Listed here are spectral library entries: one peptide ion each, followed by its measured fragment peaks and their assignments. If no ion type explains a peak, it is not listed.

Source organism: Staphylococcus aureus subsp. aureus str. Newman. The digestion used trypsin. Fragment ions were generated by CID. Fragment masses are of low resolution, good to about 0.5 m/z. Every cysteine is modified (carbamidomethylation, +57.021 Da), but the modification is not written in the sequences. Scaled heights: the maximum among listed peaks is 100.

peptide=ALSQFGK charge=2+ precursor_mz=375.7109
157.10(16) [a2]
185.10(17) [b2]
340.23(3) [y6^2]
351.23(2) [y3]
366.75(100) [parent-H2O^2]
479.31(3) [y4]
548.38(2) [y5-H2O]
566.36(79) [y5]
Probability: 99%

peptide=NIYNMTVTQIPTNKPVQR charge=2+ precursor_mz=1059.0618
499.37(17) [y4]
500.34(4) [y4 iso1]
627.48(8) [y5]
628.57(2) [y5 iso1]
636.35(2) [b5]
737.49(3) [b6]
741.54(4) [y6]
807.17(6) [y14^2]
818.40(10) [b7-H2O]
836.48(4) [b7]
837.54(2) [b7 iso1]
842.57(2) [y7]
864.20(6) [y15^2]
920.59(4) [b8-NH3]
921.72(5) [y8-H2O]
922.65(10) [y8-NH3]
923.65(1) [y8-NH3 iso1]
937.53(3) [b8]
939.65(100) [y8]
940.65(37) [y8 iso1]
945.78(21) [y16^2]
1035.71(6) [y9-NH3]
1052.78(4) [y9]
1160.68(8) [b10-H2O]
1161.72(9) [b10-NH3]
1178.59(15) [b10]
1179.73(5) [b10 iso1]
1180.84(10) [y10]
1181.71(3) [y10 iso1]
1281.87(37) [y11]
1282.88(19) [y11 iso1]
1380.92(9) [y12]
1381.91(4) [y12 iso1]
1482.04(9) [y13]
1483.02(7) [y13 iso1]
1613.06(2) [y14]
1614.10(2) [y14 iso1]
1727.05(2) [y15]
Probability: 99%